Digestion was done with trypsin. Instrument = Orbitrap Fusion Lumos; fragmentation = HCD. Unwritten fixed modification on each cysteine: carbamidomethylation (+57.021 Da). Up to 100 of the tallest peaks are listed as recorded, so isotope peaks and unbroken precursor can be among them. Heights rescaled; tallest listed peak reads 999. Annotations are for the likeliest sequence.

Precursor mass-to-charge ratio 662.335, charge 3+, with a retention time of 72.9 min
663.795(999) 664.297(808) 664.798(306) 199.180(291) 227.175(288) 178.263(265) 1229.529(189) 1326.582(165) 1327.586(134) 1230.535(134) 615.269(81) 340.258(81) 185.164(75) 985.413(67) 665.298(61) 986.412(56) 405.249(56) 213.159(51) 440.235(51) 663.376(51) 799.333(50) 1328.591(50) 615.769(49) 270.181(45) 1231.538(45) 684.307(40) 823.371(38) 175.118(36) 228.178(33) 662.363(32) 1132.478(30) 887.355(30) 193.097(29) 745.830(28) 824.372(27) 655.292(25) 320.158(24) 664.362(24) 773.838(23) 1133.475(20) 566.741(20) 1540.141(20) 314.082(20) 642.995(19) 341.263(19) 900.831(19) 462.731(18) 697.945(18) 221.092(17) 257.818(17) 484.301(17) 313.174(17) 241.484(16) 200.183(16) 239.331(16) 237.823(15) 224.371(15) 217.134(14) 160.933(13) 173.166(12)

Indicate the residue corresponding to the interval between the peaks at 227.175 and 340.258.
The observed gap, 113.083, agrees with the residue mass of leucine or isoleucine (L/I), 113.084.

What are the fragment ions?
m/z 175.118: y1+
m/z 185.164: LV-CO internal
m/z 193.097: GY-CO internal
m/z 199.180: a2+
m/z 200.183: a2+ M+1
m/z 213.159: LV internal
m/z 221.092: GY internal
m/z 227.175: b2+
m/z 228.178: b2+ M+1
m/z 270.181: LVG internal
m/z 320.158: VGY internal
m/z 340.258: b3+
m/z 341.263: b3+ M+1
m/z 440.235: y3+
m/z 566.741: y8++
m/z 615.269: y9++
m/z 615.769: y9++ M+1
m/z 684.307: y5+
m/z 773.838: y12++
m/z 799.333: y6+
m/z 823.371: y13++
m/z 985.413: y7+
m/z 986.412: y7+ M+1
m/z 1132.478: y8+
m/z 1133.475: y8+ M+1
m/z 1229.529: y9+
m/z 1230.535: y9+ M+1
m/z 1231.538: y9+ M+2
m/z 1326.582: y10+
m/z 1327.586: y10+ M+1
m/z 1328.591: y10+ M+2

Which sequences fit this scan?
ILLVGYPPFWDEDQHR (very high, 99%)

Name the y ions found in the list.
y1, y3, y5, y6, y7, y8, y9, y10, y12 and y13.

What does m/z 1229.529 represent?
Peak m/z 1229.529 -> y9+: the last 9 residues (PFWDEDQHR), charge 1+.